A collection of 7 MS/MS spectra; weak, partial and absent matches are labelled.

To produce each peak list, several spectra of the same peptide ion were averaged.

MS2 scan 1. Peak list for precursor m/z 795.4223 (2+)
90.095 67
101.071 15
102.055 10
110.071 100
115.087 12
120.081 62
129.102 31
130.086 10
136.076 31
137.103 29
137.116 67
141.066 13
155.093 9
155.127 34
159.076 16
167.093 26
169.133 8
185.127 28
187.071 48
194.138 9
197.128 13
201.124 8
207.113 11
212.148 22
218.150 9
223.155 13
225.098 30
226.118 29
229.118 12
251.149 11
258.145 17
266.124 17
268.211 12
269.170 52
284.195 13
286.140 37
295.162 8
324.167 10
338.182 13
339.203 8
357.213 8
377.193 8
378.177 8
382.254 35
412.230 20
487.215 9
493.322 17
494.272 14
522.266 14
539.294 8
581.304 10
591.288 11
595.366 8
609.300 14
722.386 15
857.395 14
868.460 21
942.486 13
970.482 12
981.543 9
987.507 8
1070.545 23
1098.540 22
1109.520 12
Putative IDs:
* GEVVSHIASDNVLGGK(+8.01) - 99%
Modified residues: a heavy SILAC label on K16 | Molecular formula: C61[13C]6H112N18[15N]2O24 | Monoisotopic mass: 1588.8300 Da | Residues whose order the peaks leave open: G1-E2, V4-H6, A8-D10
Peak identities: {"155.127": "y1+", "212.148": "y2+", "269.170": "y3+", "382.254": "y4+", "595.366": "y6+", "868.460": "y9+", "981.543": "y10+", "187.071": "b2+", "286.140": "b3+", "609.300": "b6+", "722.386": "b7+", "1109.520": "b11+", "137.116": "y1-H2O+", "194.138": "y2-H2O+", "591.288": "b6-H2O+", "159.076": "a2+", "258.145": "a3+", "581.304": "a6+", "324.167": "internal VSH", "338.182": "internal SHI", "102.055": "E immonium", "110.071": "H immonium"}

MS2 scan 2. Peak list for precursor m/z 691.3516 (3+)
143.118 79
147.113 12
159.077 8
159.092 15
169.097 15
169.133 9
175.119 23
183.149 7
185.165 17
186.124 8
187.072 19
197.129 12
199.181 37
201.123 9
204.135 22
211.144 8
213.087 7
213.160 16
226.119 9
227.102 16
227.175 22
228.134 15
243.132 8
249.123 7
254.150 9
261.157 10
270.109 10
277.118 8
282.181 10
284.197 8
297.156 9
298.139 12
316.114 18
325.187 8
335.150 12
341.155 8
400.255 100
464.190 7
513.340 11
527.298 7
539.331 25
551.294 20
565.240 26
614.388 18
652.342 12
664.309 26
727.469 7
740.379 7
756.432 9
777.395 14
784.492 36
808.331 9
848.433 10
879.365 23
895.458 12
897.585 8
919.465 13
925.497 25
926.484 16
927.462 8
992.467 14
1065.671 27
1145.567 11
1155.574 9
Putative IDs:
* AVGEELC(+305.07)PALGLTIPVGK - 99%
Modified residues: glutathionylation on C7 | Molecular formula: C89H150N22O30S2 | Monoisotopic mass: 2071.0330 Da | Residues whose order the peaks leave open: A1-G3, E4-C7, P8-A9, P15-V16
Peak identities: {"147.113": "y1+", "204.135": "y2+", "400.255": "y4+", "513.340": "y5+", "614.388": "y6+", "727.469": "y7+", "784.492": "y8+", "897.585": "y9+", "1065.671": "y11+", "228.134": "b3+", "186.124": "y2-H2O+", "143.118": "a2+", "254.150": "internal PVG", "282.181": "internal PAL", "284.197": "internal LGL", "316.114": "internal GEE"}

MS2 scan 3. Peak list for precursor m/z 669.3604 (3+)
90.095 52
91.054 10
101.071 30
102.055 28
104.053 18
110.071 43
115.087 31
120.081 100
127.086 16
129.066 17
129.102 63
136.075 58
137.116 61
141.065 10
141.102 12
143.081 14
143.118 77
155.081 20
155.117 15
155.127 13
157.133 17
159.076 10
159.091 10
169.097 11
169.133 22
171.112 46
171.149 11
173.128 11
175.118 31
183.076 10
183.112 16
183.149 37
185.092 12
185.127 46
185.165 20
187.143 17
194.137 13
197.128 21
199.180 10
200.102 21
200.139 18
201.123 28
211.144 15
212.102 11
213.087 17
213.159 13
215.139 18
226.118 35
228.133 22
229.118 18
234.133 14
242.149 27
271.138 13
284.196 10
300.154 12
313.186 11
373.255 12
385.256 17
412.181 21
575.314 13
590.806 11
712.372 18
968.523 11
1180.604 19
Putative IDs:
* ADLVVNLTPDKQHSDVVR - 90%
Modified residues: none | Molecular formula: C86H144N26O29 | Monoisotopic mass: 2005.0593 Da | Residues whose order the peaks leave open: A1-L3, V4-T8, P9-D10, K11-Q12, S14-D15
Peak identities: {"175.118": "y1+", "373.255": "y3+", "575.314": "y5+", "712.372": "y6+", "968.523": "y8+", "1180.604": "y10+", "590.806": "y10++", "300.154": "b3+", "159.076": "a2+", "101.071": "Q immonium", "110.071": "H immonium"}

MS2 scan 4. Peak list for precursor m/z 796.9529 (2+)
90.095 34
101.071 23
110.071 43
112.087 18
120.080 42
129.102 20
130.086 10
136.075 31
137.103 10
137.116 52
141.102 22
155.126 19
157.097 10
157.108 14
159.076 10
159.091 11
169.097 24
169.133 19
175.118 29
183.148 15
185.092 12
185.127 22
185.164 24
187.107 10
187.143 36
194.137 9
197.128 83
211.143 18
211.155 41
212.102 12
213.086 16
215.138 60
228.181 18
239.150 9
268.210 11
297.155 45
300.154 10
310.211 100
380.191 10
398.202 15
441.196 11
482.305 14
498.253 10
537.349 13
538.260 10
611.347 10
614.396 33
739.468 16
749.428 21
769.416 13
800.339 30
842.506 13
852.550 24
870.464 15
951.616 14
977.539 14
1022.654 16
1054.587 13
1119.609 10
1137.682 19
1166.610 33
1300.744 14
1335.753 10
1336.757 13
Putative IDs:
* LTIVPAQTSAEDVLK(+8.01) - 99%
Modified residues: a heavy SILAC label on K15 | Molecular formula: C64[13C]6H121N15[15N]2O24 | Monoisotopic mass: 1591.8912 Da | Residues whose order the peaks leave open: L1-T2, I3-V4, P5-Q7, S9-A10, D12-V13
Peak identities: {"155.126": "y1+", "268.210": "y2+", "482.305": "y4+", "611.347": "y5+", "769.416": "y7+", "870.464": "y8+", "1166.610": "y11+", "215.138": "b2+", "137.116": "y1-H2O+", "197.128": "b2-H2O+", "310.211": "b3-H2O+", "187.143": "a2+", "297.155": "internal PAQ", "398.202": "internal PAQT", "101.071": "Q immonium"}

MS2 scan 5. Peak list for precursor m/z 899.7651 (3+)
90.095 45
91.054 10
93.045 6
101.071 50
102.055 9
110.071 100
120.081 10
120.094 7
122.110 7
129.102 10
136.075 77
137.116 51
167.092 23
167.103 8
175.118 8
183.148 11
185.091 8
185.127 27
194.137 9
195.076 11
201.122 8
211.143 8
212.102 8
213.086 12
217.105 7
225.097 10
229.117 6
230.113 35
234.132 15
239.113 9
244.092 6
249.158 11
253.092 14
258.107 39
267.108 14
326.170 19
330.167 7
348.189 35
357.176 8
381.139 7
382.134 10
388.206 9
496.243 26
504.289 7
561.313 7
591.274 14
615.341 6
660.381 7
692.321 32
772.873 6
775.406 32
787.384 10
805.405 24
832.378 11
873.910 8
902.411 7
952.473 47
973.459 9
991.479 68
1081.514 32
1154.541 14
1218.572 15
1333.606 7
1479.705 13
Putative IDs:
* VR(+10.01)THGVDTDYPLDHEFITGGEYR(+10.01) - 99%
Modified residues: a heavy SILAC label on R2 and a heavy SILAC label on R23 | Molecular formula: C106[13C]12H173N25[15N]8O39 | Monoisotopic mass: 2696.2734 Da | Residues whose order the peaks leave open: V1-H4, T8-D9, P11-L12, G19-E21
Peak identities: {"185.127": "y1+", "348.189": "y2+", "591.274": "y5+", "692.321": "y6+", "805.405": "y7+", "952.473": "y8+", "1081.514": "y9+", "1218.572": "y10+", "1333.606": "y11+", "504.289": "b4+", "561.313": "b5+", "660.381": "b6+", "775.406": "b7+", "388.206": "b7++", "991.479": "b9+", "496.243": "b9++", "1154.541": "b10+", "1479.705": "b13+", "230.113": "y3-H2O++", "902.411": "y15-H2O++", "249.158": "b2-NH3+", "183.148": "internal PL-CO", "201.122": "internal LD-CO", "211.143": "internal PL", "225.097": "internal DH-CO", "229.117": "internal LD", "239.113": "internal TH", "244.092": "internal GGE", "253.092": "internal DH", "267.108": "internal HE", "326.170": "internal PLD", "382.134": "internal DHE", "102.055": "E immonium", "110.071": "H immonium", "120.081": "F immonium", "136.075": "Y immonium"}

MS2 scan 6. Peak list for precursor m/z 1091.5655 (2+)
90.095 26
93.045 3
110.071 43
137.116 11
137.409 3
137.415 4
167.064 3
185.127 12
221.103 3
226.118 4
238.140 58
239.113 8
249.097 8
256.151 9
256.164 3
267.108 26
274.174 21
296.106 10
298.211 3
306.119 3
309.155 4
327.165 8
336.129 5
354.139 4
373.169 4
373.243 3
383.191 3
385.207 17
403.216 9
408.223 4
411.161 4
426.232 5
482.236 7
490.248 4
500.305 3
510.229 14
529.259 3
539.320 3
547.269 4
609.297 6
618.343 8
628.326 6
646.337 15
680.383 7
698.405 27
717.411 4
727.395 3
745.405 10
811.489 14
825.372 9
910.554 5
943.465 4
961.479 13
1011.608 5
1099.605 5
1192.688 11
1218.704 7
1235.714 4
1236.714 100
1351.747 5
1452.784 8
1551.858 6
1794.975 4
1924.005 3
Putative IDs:
* K(+0.98)HESGVVTDPQ(+0.98)TVLPTTTLR(+0.98) - 60%
Peak identities: {"110.071": "H immonium"}

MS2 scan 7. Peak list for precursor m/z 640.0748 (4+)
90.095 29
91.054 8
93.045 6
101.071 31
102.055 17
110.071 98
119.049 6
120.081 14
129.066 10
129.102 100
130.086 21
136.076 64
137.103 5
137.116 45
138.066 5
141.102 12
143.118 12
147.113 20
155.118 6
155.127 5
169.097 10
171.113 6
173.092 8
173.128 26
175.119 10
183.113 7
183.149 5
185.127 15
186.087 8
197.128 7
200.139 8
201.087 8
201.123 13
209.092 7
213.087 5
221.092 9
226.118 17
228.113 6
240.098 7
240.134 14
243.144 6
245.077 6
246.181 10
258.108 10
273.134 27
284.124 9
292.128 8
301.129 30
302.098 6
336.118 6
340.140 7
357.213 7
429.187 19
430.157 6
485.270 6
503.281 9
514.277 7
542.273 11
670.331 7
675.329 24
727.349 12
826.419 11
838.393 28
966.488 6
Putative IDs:
* HYGALQGLNK(+8.01)AETAEKYGDEQVK - 99%
Modified residues: a heavy SILAC label on K10 | Molecular formula: C105[13C]6H173N29[15N]2O38 | Monoisotopic mass: 2556.2700 Da | Residues whose order the peaks leave open: H1-Y2, G3-A4, L8-E15, G18-D19, E20-Q21
Peak identities: {"147.113": "y1+", "246.181": "y2+", "503.281": "y4+", "675.329": "y6+", "838.393": "y7+", "966.488": "y8+", "301.129": "b2+", "429.187": "b4+", "542.273": "b5+", "670.331": "b6+", "727.349": "b7+", "129.102": "y1-H2O+", "130.086": "y1-NH3+", "357.213": "y3-NH3+", "485.270": "y4-H2O+", "340.140": "b3-H2O+", "273.134": "a2+", "514.277": "a5+", "129.066": "internal GA", "143.118": "internal GL-CO", "171.113": "internal GL", "173.092": "internal TA", "185.127": "internal AL", "186.087": "internal QG", "201.087": "internal AE", "221.092": "internal YG", "240.098": "internal EQ-H2O", "245.077": "internal DE", "258.108": "internal EQ", "292.128": "internal YGA", "302.098": "internal GDE", "336.118": "internal YGD", "430.157": "internal GDEQ", "101.071": "Q immonium", "102.055": "E immonium", "110.071": "H immonium", "136.076": "Y immonium"}

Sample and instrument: The sample was obtained from Escherichia coli. The peptide ions were fragmented by HCD.